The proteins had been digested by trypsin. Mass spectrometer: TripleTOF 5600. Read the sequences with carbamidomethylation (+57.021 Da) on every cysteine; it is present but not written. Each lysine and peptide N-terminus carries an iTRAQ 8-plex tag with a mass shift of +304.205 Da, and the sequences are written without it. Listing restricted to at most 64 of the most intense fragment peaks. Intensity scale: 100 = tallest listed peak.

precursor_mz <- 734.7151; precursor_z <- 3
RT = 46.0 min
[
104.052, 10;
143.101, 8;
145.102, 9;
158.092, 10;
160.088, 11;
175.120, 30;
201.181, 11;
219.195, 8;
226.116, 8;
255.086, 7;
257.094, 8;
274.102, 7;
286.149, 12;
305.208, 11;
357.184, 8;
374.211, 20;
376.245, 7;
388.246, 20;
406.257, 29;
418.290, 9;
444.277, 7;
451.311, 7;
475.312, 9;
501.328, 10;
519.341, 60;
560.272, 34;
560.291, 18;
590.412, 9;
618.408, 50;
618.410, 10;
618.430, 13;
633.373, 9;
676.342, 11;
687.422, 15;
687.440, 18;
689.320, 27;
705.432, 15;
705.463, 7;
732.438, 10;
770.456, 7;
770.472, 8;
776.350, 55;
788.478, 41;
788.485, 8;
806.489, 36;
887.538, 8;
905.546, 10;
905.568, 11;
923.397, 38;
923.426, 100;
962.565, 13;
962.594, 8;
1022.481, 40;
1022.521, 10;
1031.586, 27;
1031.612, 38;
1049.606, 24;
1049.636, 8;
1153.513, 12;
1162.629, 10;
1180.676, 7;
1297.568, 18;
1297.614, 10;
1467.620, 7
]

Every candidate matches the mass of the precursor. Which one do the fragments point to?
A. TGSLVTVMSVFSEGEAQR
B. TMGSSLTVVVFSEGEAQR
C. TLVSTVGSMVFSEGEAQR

(C)
Matches (b and y ions) = 10 for A, 9 for B and 18 for C.

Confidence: high, 99%
Identified fragments:
y8	923.426
b2	519.341
y7	776.350
y9	1022.481
b8-H2O	1031.612
b5	806.489
y5	560.272
y1	175.120
b1	406.257
y6	689.320
b8	1049.606
y3	374.211
b4-H2O	687.440
y12	1297.568
b4	705.432
y2-NH3	286.149
y10	1153.513
b6	905.568
b2-H2O	501.328
M immonium	104.052
b9-H2O	1162.629
y1-NH3	158.092
b3	618.410
a3	590.412
b7	962.594
b6-H2O	887.538
b5-H2O	788.485
y3-NH3	357.184
internal-SEG	274.102
b9	1180.676